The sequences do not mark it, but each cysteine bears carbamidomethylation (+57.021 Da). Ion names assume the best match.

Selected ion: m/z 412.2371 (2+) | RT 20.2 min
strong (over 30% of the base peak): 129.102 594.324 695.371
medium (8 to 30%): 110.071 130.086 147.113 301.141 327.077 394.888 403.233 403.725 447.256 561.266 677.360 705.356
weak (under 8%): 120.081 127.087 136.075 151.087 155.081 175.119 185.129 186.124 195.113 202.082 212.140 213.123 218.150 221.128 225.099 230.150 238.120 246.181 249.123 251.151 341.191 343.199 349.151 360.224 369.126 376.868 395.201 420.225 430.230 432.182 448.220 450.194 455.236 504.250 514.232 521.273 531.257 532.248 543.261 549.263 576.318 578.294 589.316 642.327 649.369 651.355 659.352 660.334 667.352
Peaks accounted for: y1 147.113; y2 246.181; y3 360.224; y4 447.256; y5 594.324; y6 695.371; b2 230.150; b5 578.294; b6 677.360; y1-18 129.102; y1-17 130.086; y3-17 343.199; y4-17 430.230; y5-18 576.318; b2-18 212.140; b2-17 213.123; b5-17 561.266; b6-18 659.352; b6-17 660.334; a6 649.369; parent-18^2 403.233; parent-17^2 403.725; int. SN 202.082; int. TF-28 221.128; int. TF 249.123; int. FSN 349.151; int. FSNV 448.220; int. TFSN 450.194; imm(F) 120.081
Match: KTFSNVK
Match probability: 99%
Modified residues: none | Formula: C37H62N10O11 | Calculated monoisotopic mass: 822.4600 Da | Bonds covered: 6 of 6 | From protein: Sugar phosphate exchanger 3 (SLC37A3, Q8NCC5) | Species: Homo sapiens | Neutral mass: 822.460 Da | Order not fixed by the main ion series: none

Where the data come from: The sample under study is from Homo sapiens. Digestion of the proteins employed trypsin. Fragmentation = HCD.